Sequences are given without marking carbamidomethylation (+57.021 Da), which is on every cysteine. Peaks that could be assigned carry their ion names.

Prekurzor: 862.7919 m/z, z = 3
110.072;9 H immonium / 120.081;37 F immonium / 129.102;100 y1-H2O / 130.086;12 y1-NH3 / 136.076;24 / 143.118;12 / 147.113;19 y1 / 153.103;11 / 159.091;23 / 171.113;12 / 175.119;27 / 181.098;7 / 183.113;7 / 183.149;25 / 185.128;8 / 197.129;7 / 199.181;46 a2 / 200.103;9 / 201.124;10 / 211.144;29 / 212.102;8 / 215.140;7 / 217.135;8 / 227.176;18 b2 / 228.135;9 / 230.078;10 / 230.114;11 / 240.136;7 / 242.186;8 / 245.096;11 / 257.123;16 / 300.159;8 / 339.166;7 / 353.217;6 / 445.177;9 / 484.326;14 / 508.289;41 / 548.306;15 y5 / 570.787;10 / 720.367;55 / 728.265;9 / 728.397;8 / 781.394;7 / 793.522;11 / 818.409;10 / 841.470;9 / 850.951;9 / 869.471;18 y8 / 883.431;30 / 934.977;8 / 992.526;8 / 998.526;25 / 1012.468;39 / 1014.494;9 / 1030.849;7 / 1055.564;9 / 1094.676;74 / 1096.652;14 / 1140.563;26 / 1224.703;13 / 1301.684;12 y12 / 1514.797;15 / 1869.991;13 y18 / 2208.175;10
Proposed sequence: IINDNFGIVEGLMTTVHAITATQK, 90%
Modifications: none; Monoisotopic mass: 2585.3523 Da; Share of listed intensity explained: 27%; Cleavages seen: 6 of 23; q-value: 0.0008; Precursor neutral mass: 2585.354 Da; Order taken from the database: N3-F6, G7-L12, M13-V16, H17-I19, T20-Q23

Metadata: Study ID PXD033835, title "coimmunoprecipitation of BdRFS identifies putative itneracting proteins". Derived from Brachypodium distachyon. Conditions of this sample: material: leaf; health: healthy; extract: co-immunoprecipitation eluate, in-gel trypsin digest. The protease here was trypsin. MS used: Q Exactive HF. Note that fragments of known charge are reported as if singly charged.